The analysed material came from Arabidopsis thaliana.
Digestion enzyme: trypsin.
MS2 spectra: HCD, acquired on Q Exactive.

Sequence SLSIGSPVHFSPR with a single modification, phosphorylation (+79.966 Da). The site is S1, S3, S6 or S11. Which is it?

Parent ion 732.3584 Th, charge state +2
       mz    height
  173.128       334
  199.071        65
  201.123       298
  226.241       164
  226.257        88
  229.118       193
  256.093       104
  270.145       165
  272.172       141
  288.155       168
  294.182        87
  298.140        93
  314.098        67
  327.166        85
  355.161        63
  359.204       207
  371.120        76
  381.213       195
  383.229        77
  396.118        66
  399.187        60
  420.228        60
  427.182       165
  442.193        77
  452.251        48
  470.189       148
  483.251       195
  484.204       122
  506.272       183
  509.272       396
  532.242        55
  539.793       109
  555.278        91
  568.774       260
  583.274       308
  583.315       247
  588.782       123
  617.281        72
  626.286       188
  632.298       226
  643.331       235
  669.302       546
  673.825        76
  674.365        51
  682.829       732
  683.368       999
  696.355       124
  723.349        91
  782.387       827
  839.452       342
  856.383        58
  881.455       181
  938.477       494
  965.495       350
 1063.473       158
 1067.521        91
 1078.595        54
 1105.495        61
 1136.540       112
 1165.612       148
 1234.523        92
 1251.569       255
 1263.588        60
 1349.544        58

The location is S6: SLSIGS[+79.9663]PVHFSPR. b3 at 288.155, y10²⁺ at 588.782 and y9 at 1063.473 can be explained by S6 but not by S3. ion(s): b2 at 201.123, b3 at 288.155 and y11²⁺ at 632.298 | fits: S6 | does not fit: S1. Judged by y3 at 359.204, y5 at 643.331 and y7 at 839.452, the fit is to S6 and not to S11.

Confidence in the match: very strong
Labelled peaks: 173.13 a2; 201.12 b2; 270.15 b3-H2O; 272.17 y2; 288.16 b3; 359.20 y3; 383.23 b4-H2O; 420.23 y7²⁺; 483.25 y9-H3PO4²⁺; 506.27 y4; 532.24 y9²⁺; 539.79 y10-H3PO4²⁺; 583.32 y11-H3PO4²⁺; 588.78 y10²⁺; 632.30 y11²⁺; 643.33 y5; 683.37 p-H3PO4²⁺; 723.35 p-H2O²⁺; 839.45 y7; 965.50 y9-H3PO4; 1063.47 y9; 1165.61 y11-H3PO4; 1263.59 y11